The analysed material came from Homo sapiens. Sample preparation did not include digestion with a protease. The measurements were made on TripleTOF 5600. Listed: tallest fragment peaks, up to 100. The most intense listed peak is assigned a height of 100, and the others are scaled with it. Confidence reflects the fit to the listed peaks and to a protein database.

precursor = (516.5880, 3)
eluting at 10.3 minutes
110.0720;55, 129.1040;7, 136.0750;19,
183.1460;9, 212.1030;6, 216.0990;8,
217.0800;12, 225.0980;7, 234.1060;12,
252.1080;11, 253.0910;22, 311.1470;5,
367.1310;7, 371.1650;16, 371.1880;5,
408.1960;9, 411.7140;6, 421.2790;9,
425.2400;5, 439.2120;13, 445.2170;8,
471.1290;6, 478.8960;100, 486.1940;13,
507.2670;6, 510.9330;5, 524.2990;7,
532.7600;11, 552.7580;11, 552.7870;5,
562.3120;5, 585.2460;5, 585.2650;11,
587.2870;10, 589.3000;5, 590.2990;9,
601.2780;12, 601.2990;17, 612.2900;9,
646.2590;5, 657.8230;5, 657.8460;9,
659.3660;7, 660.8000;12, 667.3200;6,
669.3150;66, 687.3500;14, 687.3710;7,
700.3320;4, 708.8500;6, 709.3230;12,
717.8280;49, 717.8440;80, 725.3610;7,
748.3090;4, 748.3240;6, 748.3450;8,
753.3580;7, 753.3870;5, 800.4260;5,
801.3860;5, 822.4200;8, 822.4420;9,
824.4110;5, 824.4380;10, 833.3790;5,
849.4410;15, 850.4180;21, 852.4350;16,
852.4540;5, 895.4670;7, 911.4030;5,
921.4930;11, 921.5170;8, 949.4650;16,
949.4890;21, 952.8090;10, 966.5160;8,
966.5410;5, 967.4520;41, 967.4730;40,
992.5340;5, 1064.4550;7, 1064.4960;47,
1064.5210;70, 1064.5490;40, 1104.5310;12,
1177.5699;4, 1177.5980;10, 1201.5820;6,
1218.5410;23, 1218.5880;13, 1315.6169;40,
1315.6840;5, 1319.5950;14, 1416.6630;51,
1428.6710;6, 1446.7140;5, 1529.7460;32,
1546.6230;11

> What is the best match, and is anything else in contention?
LPNGRVYYVDHNT, probability 0.99

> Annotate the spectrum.
y12^3+ at 478.8960, y12^2+ at 717.8440, y11^2+ at 669.3150, immonium H at 110.0720, y12-H2O at 1416.6630, immonium Y at 136.0750, y3 at 371.1650, internal PNGRVY at 687.3500, y11-H2O at 1319.5950, y4 at 486.1940, y11-NH3^2+ at 660.8000, y2 at 234.1060, y2-NH3 at 217.0800, y12-NH3^2+ at 709.3230, y5 at 585.2650, b10 at 1177.5980, a2 at 183.1460, y10^2+ at 612.2900, y2-H2O at 216.0990, internal PNGRV at 524.2990, internal DHN at 367.1310, y6 at 748.3240, b12 at 1428.6710, y12-H2O^2+ at 708.8500, y7 at 911.4030, b11^2+ at 657.8230, b7 at 800.4260, b10^2+ at 589.3000